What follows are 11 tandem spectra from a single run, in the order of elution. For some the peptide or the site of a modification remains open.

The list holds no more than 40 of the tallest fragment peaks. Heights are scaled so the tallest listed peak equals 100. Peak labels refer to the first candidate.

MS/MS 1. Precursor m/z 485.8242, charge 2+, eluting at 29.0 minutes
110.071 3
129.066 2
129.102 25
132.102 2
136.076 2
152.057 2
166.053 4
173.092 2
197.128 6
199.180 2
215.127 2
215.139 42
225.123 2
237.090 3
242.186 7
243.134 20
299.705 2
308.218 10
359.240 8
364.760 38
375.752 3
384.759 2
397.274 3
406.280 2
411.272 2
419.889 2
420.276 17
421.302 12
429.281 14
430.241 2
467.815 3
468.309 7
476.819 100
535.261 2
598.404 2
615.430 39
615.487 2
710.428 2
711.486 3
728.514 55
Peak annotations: y1 +L at 132.102 | y3 +RA at 359.240 | y5 +KK at 615.430 | y5++ at 308.218 | y6 +L at 728.514 | y6++ at 364.760 | y7++ +I at 421.302 | b2 +EI at 243.134 | b6++ at 384.759 | b7++ +A at 420.276 | y5-NH3 at 598.404 | y5-NH3++ at 299.705 | y6-NH3 at 711.486 | b2-H2O at 225.123 | b6-H2O++ at 375.752 | b7-H2O++ at 411.272 | a2 at 215.139 | parent-H2O++ at 476.819 | LK internal at 242.186
Likeliest peptide: EILKKRAL
Assignment confidence: strong, 95%

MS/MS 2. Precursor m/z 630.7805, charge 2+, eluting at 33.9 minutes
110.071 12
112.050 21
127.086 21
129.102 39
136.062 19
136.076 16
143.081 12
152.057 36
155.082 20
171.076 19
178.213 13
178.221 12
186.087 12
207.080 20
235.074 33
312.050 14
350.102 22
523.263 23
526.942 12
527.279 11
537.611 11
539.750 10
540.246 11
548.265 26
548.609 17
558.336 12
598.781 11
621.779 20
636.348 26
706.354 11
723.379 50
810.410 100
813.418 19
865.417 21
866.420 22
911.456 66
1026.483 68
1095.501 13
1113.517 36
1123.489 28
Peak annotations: none
Likeliest peptide: none found

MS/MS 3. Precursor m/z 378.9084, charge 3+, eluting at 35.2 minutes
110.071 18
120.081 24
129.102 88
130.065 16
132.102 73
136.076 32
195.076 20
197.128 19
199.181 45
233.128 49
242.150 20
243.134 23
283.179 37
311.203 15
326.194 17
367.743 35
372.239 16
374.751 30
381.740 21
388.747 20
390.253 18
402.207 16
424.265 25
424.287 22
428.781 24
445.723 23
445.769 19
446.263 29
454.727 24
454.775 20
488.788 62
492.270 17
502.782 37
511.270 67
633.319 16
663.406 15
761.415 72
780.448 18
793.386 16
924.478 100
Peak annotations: y1 +L at 132.102 | y6 at 780.448 | y7++ +K at 454.775 | b6++ at 388.747 | y2-H2O at 242.150 | y2-NH3 at 243.134 | y7-NH3++ at 446.263 | a2 at 199.181 | immonium H at 110.071
Likeliest peptide: LLKQRHVQL
Assignment confidence: strong, 95%

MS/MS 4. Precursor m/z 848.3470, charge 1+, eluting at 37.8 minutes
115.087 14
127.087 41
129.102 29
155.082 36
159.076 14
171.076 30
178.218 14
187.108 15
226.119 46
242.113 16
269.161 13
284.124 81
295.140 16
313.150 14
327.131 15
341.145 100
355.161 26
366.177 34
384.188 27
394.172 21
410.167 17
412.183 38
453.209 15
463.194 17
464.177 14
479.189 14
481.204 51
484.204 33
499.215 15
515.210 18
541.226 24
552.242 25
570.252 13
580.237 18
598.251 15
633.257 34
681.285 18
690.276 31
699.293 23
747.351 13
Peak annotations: y6 at 633.257 | y7 +G at 690.276 | b2 +SA at 159.076 | b4 +GP at 313.150 | b5 +A at 384.188 | b6 +D at 499.215 | b7 +A at 570.252 | b8 +E at 699.293 | b4-H2O at 295.140 | b5-H2O at 366.177 | b6-H2O at 481.204 | b7-H2O at 552.242 | b8-H2O at 681.285 | AGP internal at 226.119 | PAD internal at 284.124 | GPAD internal at 341.145 | PADA internal at 355.161 | PADAE internal at 484.204
Likeliest peptide: SAGPADAEM
Assignment confidence: very strong, 98%

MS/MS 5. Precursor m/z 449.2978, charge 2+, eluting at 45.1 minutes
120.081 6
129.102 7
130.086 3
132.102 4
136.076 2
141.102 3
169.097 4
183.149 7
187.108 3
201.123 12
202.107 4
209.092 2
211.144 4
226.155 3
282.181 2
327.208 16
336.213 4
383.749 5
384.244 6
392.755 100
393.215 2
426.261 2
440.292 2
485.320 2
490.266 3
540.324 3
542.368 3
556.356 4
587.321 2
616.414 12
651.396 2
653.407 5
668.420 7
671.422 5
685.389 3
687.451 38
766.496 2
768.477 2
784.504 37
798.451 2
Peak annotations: y1 +L at 132.102 | y5 at 616.414 | y6 +A at 687.451 | y7 +P at 784.504 | y7++ at 392.755 | b2 +LP at 211.144 | b3 +A at 282.181 | b7 at 766.496 | b7++ at 383.749 | y4-H2O at 485.320 | y7-NH3++ at 384.244 | a2 at 183.149 | parent-H2O++ at 440.292 | PA-CO internal at 141.102 | PA internal at 169.097 | PALRSK internal at 653.407
Likeliest peptide: LPALRSKL
Assignment confidence: strong, 85%

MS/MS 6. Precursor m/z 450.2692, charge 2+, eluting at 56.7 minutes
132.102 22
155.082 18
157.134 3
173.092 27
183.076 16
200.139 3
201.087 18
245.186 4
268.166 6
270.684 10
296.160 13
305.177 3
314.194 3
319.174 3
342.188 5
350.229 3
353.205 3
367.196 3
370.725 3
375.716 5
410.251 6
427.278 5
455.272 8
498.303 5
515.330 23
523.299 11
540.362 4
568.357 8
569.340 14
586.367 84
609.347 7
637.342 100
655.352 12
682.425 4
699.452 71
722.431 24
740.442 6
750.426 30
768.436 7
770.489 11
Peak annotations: y1 +L at 132.102 | y2 +L at 245.186 | y4 +RN at 515.330 | y5 +A at 586.367 | y6 +L at 699.452 | y6++ at 350.229 | y7 +A at 770.489 | b2 +EA at 201.087 | b6 at 655.352 | b7 +L at 768.436 | y4-NH3 at 498.303 | y5-NH3 at 569.340 | y6-NH3 at 682.425 | b2-H2O at 183.076 | b3-H2O at 296.160 | b4-H2O at 367.196 | b5-H2O at 523.299 | b6-H2O at 637.342 | b6-H2O++ at 319.174 | b7-H2O at 750.426 | b7-H2O++ at 375.716 | a2 at 173.092 | a7 at 740.442 | ARN internal at 342.188 | LARN internal at 455.272
Likeliest peptide: EALARNLL
Assignment confidence: very strong, 98%

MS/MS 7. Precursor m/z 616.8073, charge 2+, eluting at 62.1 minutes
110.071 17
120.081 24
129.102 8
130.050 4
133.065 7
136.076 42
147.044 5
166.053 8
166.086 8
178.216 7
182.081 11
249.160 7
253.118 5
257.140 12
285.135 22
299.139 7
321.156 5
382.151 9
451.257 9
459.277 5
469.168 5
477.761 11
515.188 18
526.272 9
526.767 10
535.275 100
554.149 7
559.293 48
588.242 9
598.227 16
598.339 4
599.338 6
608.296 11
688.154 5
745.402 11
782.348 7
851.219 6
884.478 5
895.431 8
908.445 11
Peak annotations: y1 +Y at 182.081 | y4 +FIR at 598.339 | y5 +F at 745.402 | y8++ +SER at 559.293 | b6 at 782.348 | b7 +I at 895.431 | b8++ +R at 526.272 | y2-NH3 at 321.156 | y6-NH3 at 884.478 | parent-NH3++ at 608.296 | immonium F at 120.081 | immonium Y at 136.076
Likeliest peptide: DSERFFIRY
Assignment confidence: very strong, 98%

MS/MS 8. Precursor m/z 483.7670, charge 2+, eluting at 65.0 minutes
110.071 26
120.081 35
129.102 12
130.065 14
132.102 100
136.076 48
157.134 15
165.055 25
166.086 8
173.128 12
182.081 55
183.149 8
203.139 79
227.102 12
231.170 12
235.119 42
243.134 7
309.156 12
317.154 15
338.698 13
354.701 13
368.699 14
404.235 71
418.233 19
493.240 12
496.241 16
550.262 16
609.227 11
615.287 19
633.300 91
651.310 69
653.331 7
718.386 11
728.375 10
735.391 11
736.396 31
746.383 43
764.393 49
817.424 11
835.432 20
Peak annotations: y1 +L at 132.102 | y2 +A at 203.139 | b2 +HP at 235.119 | b5 +SDL at 550.262 | b6 +T at 651.310 | b7 +I at 764.393 | b8 +A at 835.432 | b6-H2O at 633.300 | b6-H2O++ at 317.154 | b7-H2O at 746.383 | b8-H2O at 817.424 | a7 at 736.396 | immonium H at 110.071
Likeliest peptide: HPSDLTIAL
Assignment confidence: strong, 95%

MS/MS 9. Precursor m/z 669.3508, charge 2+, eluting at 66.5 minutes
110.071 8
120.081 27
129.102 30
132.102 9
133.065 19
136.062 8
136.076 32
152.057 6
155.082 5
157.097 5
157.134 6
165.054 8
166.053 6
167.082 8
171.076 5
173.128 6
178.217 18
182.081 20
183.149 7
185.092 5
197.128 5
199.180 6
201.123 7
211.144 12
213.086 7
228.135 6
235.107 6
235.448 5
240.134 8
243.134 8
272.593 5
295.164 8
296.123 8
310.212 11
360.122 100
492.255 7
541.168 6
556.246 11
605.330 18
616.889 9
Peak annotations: none
Likeliest peptide: no confident match

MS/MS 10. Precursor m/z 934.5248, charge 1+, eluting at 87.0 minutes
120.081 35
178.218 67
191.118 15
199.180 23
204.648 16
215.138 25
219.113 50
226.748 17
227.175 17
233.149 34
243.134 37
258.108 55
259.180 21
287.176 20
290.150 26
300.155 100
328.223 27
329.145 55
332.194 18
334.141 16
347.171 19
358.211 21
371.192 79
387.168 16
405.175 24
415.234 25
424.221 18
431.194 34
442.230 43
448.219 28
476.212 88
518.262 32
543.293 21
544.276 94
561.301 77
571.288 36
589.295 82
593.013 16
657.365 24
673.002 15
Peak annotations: y2 +TL at 233.149 | b2 +FA at 219.113 | b3 +A at 290.150 | b4 +G at 347.171 | b5 +E at 476.212 | b6 +L at 589.295 | y2-H2O at 215.138 | y3-H2O at 328.223 | b6-H2O at 571.288 | a2 at 191.118 | a5 at 448.219 | a6 at 561.301 | AGE internal at 258.108 | GEL internal at 300.155 | AAGE internal at 329.145 | AGEL internal at 371.192 | immonium F at 120.081
Likeliest peptide: FAAGELITL
Assignment confidence: moderate, 65%
Alternative assignments: FAQEIITI (very weak, 30%)

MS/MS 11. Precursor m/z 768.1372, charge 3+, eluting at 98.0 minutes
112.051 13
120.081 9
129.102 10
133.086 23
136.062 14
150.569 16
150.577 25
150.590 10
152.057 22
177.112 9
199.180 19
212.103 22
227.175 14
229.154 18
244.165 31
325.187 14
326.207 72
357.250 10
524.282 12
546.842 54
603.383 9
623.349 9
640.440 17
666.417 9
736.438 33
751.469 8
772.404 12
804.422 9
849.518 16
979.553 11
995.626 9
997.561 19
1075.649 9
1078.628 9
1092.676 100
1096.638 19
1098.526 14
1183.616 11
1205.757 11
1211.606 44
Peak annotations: y5 at 623.349 | b2 +II at 227.175 | b10 at 995.626 | b11 +P at 1092.676 | b12 +I at 1205.757 | b20++ at 1078.628 | y1-H2O at 129.102 | y8-NH3 at 979.553 | a2 at 199.180 | immonium F at 120.081
Likeliest peptide: IICGILVVALPITIIFNKFSK
Assignment confidence: very weak, 35%

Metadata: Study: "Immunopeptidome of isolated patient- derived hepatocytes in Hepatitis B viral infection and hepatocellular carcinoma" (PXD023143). Taxon: Homo sapiens. Sample conditions: extract: HLA-I bound peptides (immunoprecipitation). Enzyme: none (no digestion step). Instrument and fragmentation method: Orbitrap Fusion Lumos, HCD.